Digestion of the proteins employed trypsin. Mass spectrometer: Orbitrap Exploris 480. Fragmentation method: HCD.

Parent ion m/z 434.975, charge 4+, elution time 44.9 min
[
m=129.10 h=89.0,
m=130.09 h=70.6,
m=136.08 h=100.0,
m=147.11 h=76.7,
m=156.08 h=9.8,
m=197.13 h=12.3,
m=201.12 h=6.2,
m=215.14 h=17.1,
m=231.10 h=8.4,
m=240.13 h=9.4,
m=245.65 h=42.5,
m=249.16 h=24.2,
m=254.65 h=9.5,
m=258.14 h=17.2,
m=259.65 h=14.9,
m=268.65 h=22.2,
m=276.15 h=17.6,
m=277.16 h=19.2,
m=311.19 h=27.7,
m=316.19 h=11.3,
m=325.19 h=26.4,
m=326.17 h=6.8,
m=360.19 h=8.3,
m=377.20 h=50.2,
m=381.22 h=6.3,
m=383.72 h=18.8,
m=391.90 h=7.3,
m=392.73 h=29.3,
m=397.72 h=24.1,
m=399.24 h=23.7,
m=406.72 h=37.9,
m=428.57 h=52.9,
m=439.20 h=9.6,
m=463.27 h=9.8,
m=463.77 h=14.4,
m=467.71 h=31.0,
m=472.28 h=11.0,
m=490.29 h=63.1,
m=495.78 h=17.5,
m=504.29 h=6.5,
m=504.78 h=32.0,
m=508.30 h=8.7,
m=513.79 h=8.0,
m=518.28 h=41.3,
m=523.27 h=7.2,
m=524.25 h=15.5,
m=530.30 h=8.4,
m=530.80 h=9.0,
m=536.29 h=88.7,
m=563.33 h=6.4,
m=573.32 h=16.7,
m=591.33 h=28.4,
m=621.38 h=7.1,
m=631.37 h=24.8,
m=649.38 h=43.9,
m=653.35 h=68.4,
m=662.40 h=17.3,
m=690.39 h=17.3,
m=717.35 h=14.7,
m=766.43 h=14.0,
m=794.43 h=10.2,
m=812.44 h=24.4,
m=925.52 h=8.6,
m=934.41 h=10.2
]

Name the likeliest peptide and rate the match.
YRALSVLGC[+57.0215]GHTSSTK 0.99

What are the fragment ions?
147.11 = y(1) +K, 523.27 = y(5), 717.35 = y(7) +GH, 439.20 = y(8)++ +C[+57.0215], 934.41 = y(9) +G, 467.71 = y(9)++, 524.25 = y(10)++ +L, 504.29 = b(4), 591.33 = b(5) +S, 690.39 = b(6) +V, 129.10 = y(1)-H2O, 130.09 = y(1)-NH3, 573.32 = b(5)-H2O, 563.33 = a(5), 662.40 = a(6), 136.08 = immonium Y

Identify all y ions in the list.
y1, y5, y7, y8, y9 and y10.

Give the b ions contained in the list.
b4, b5 and b6.

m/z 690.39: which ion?
The peak at m/z 690.39 is the ion b(6), which here means the first 6 residues (YRALSV), charge 1+.

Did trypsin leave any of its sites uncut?
Yes, 1: after R2.